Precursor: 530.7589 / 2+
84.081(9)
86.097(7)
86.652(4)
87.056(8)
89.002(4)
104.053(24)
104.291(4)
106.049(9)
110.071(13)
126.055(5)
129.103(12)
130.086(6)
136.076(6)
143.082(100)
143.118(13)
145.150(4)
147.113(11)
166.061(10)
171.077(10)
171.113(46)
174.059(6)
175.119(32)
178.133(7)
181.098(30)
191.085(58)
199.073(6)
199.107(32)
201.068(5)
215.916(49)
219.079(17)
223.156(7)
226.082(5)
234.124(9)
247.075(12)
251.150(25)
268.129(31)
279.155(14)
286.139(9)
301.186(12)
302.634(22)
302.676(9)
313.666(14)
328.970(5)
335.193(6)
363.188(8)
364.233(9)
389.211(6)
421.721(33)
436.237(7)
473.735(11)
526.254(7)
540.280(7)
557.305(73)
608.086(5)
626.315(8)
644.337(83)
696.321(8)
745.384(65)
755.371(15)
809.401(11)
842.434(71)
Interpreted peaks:
104.053	immonium M
143.118	int. AV-CO
171.113	int. AV
175.119	y1
181.098	int. PT-H2O
191.085	a2
199.107	int. PT
201.068	b2-H2O
219.079	b2
268.129	int. PTS-H2O
279.155	y5^2
286.139	int. PTS
313.666	y6-H2O^2
389.211	y3
421.721	y8^2
540.280	y5-NH3
557.305	y5
644.337	y6
745.384	y7
842.434	y8
Call: SMPTSPAVDR
How sure: confident
PTMs: none
Backbone bonds with an ion: 6 of 9
Protein match: phosphoglucomutase (alpha-D-glucose-1,6-bisphosphate-dependent) (EmuJ_000943900, A0A068YB15)
Species: Echinococcus multilocularis
Neutral mass: 1059.503 Da
Residues the ladder does not order: S1-M2, P6-A7, V8-D9

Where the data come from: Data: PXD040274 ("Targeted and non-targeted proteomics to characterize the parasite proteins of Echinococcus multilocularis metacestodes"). This sample is of Echinococcus multilocularis origin. Proteolysis: trypsin. These are HCD spectra.